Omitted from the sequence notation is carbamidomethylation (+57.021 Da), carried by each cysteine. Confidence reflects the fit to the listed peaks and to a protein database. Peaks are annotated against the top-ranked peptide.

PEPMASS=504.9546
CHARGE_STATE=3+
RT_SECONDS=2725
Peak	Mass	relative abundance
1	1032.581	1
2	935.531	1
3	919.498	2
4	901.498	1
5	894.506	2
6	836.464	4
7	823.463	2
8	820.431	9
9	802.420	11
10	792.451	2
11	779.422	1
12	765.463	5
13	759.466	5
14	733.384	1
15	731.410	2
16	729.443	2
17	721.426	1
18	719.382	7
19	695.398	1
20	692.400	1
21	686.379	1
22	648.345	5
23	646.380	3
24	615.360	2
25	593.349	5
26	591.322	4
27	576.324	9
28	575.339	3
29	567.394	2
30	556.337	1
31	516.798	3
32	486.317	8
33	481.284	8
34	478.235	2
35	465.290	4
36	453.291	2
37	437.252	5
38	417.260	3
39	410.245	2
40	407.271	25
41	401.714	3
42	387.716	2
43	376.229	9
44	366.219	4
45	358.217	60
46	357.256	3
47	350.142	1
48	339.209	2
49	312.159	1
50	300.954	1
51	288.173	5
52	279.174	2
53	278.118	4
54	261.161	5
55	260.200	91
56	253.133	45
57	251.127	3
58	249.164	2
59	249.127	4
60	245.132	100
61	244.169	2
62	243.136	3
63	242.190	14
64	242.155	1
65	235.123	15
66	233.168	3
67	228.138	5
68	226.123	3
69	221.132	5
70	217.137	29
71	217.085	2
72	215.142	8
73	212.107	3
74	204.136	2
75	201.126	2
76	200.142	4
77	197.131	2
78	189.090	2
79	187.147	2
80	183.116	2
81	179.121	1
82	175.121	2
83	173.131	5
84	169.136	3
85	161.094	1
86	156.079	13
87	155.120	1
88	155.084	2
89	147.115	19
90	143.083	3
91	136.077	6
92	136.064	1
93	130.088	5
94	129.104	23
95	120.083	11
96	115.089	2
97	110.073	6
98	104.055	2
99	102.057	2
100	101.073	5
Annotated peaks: 102.057: Imm-E, 120.083: Imm-F, 129.104: y(1)-H2O, 130.088: y(1)-NH3, 147.115: y(1), 155.084: b(2), 226.123: b(3), 279.174: y(5)-NH3 2+, 339.209: b(4), 357.256: y(3)-NH3, 410.245: b(5), 453.291: a(6), 481.284: b(6), 516.798: y(9) 2+, 721.426: y(6), 836.464: y(7), 935.531: y(8), 1032.581: y(9)
Candidates, best first:
  PGALAAPVDFEAVKK, probability 85%
Mods: none
Monoisotopic mass: 1511.8348 Da
Mass error: +4.7 ppm
Share of listed intensity explained: 13%
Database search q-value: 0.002
Protein match: Pyruvate carboxylase (CKN69_11185, A0A7Z8CXJ8)
Protein positions: 941-955
Precursor neutral mass: 1511.842 Da
Order taken from the database: P1-G2, F10-K14

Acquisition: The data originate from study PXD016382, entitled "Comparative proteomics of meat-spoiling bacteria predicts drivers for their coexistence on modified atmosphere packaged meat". The sample: material: bacterial cells; medium: meat simulation medium; time: exponential growth phase. The digestion used trypsin. MS/MS on Q Exactive HF-X, fragmentation by HCD.